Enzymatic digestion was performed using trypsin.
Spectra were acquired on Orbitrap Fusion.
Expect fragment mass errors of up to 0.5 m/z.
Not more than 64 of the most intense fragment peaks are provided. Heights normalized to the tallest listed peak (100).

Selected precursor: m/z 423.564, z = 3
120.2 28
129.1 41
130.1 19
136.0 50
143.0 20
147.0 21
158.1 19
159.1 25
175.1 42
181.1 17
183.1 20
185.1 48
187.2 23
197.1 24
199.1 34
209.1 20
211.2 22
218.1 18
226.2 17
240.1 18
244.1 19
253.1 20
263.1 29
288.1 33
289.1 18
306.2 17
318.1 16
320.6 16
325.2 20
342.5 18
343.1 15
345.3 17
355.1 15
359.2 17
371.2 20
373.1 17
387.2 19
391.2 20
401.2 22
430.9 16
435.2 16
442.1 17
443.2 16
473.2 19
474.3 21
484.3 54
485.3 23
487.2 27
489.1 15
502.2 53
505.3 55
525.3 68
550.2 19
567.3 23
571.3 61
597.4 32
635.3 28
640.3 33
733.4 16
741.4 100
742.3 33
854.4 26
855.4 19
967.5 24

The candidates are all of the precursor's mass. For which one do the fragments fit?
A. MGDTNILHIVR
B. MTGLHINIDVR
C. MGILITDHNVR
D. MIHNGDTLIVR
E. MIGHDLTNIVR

Option C.

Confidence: 99%
Peak annotations: y1-NH3 (158.1) | y1 (175.1) | b6-H2O(2+) (306.2) | y5(2+) (320.6) | y6(2+) or y3-NH3 (371.2) | a4 (387.2) | y8(2+) (484.3) | y4 (525.3) | y5 (640.3) | y6 (741.4) | y6 13C (742.3) | y7 (854.4) | y8 (967.5)